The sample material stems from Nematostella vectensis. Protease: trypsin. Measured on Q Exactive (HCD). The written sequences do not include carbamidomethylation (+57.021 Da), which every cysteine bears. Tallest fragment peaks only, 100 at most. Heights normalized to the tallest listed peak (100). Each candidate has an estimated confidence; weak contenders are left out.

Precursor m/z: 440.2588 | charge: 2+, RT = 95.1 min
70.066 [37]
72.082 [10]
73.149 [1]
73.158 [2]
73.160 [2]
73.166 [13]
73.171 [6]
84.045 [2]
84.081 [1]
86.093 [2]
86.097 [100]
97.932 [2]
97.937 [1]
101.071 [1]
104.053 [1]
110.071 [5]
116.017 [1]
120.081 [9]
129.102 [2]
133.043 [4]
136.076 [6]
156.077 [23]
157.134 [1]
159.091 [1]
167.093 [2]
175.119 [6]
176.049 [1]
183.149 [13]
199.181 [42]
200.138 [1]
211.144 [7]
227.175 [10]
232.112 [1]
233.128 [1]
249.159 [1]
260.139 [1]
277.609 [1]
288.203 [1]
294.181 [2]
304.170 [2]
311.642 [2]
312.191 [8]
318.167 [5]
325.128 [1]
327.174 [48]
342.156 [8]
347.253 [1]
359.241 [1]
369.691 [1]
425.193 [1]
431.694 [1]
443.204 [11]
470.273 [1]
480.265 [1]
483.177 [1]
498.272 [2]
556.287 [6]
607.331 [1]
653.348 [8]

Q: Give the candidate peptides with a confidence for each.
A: LLPLTWH
Reliability: very high, 98%

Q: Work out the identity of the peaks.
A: imm L/I (86.097); y5^2 (327.174); a2 (199.181); imm P (70.066); y1 (156.077); LP-28 internal (183.149); y3 (443.204); b2 (227.175); y2 (342.156); PLT internal (312.191); LP internal (211.144); y4 (556.287); y5-18^2 (318.167); imm H (110.071); PLTW internal (498.272); PLT-18 internal (294.181); imm W (159.091); y3-18 (425.193)